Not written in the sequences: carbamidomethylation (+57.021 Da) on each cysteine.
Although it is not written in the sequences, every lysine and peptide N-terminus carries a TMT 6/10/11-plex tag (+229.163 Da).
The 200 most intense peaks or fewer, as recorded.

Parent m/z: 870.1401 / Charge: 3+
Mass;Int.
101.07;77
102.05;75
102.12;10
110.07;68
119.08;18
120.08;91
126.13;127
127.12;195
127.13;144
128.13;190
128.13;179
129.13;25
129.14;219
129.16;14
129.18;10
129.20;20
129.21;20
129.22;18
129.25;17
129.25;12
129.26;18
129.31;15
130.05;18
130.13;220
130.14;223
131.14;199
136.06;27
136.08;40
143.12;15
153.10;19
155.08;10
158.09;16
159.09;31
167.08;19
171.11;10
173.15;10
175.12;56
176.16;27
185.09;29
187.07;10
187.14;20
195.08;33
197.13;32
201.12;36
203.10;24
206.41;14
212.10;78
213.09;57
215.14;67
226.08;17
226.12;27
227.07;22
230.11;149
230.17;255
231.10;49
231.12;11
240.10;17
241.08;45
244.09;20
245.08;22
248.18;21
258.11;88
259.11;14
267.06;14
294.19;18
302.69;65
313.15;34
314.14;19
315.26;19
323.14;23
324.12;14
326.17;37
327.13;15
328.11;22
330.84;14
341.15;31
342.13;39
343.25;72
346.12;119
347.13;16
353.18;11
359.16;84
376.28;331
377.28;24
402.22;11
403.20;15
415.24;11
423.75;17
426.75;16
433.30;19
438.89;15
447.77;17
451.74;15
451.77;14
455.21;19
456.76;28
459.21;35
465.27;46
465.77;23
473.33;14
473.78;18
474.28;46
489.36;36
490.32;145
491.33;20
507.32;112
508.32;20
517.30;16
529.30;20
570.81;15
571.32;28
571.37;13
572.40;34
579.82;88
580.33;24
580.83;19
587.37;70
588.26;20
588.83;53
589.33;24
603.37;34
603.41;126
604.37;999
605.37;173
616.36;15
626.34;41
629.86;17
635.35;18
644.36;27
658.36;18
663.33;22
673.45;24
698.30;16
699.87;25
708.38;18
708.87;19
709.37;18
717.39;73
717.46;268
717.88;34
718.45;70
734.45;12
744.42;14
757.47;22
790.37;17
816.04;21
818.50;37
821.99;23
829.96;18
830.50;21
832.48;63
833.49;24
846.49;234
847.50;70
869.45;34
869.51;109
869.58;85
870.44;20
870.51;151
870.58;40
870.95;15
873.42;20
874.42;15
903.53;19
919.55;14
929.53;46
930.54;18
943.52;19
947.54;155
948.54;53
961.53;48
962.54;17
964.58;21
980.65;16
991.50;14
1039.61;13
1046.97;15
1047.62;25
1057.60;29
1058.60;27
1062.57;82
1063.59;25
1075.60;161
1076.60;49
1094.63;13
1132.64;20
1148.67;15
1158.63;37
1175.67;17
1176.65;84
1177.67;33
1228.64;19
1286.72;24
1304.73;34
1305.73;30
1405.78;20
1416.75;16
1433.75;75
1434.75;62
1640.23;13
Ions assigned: 101.07 immonium Q, 102.05 immonium E, 120.08 immonium F, 126.13 reporter ion, 127.12 reporter ion, 127.13 reporter ion, 128.13 reporter ion, 128.13 reporter ion, 129.13 reporter ion, 129.14 reporter ion, 130.13 reporter ion, 130.14 reporter ion, 131.14 reporter ion, 187.14 internal-IT-CO, 197.13 internal-IT-H2O, 203.10 internal-ET-CO, 212.10 internal-TQ-H2O, 213.09 internal-ET-H2O, 215.14 internal-IT, 226.08 internal-NE-H2O, 227.07 internal-ED-H2O, 230.11 internal-TQ, 230.17 whole tag, 231.10 internal-ET, 231.12 internal-TQ 13C, 240.10 internal-QE-H2O, 244.09 internal-NE, 245.08 internal-ED, 258.11 internal-QE, 259.11 internal-QE 13C, 302.69 y(3)++, 315.26 a(1), 326.17 internal-DIP, 328.11 internal-TED-H2O, 341.15 internal-ETQ-H2O, 343.25 b(1), 346.12 internal-TED, 347.13 internal-TED 13C, 359.16 internal-ETQ, 376.28 y(1), 377.28 y(1) 13C, 455.21 internal-EDIP, 459.21 internal-ITED, 490.32 b(2), 491.33 b(2) 13C, 507.32 y(2), 508.32 y(2) 13C, 579.82 y(8)-NH3++, 580.33 y(8)-NH3++ 13C, 580.83 y(8)-NH3++ 13C2, 603.41 b(3), 604.37 y(3), 605.37 y(3) 13C, 717.46 b(4), 718.45 b(4) 13C, 818.50 a(5), 832.48 y(5), 846.49 b(5), 847.50 b(5) 13C, 919.55 a(6), 929.53 b(6)-H2O, 930.54 b(6)-H2O 13C, 943.52 y(6)-H2O, 947.54 b(6), 948.54 b(6) 13C, 961.53 y(6), 1062.57 y(7), 1075.60 b(7), 1076.60 b(7) 13C, 1158.63 b(8)-H2O, 1176.65 b(8), 1433.75 b(10), 1434.75 b(10) 13C
Plausible peptides:
1. LFLNETQTQEITEDIPMK (confident)
Chemical formula: C110[13C]8H192N24[15N]2O37S
Calculated monoisotopic mass: 2607.3872 Da
Matched intensity: 69%
Bond coverage: 15 of 17
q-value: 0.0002
Protein match: Isoleucine--tRNA ligase, cytoplasmic (Iars1, F1LS86)
Residues: 1227-1244
Measured neutral mass: 2607.398 Da
Stretches of unproven order: Q9-E10, D14-I15

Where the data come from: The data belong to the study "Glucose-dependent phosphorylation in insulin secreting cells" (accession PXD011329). Sample from Rattus norvegicus. Conditions of this sample: strain: INS-1E; material: cell lysate; medium: Krebs-Ringer bicarbonate HEPES buffer; extract: TiO2 phosphopeptide-enriched; multiplexed conditions: high glucose 16.7 mM and low glucose 2.5 mM at 5, 30 and 60 min. The enzyme used for digestion was trypsin. Measurements were performed with LTQ Orbitrap Elite as the instrument.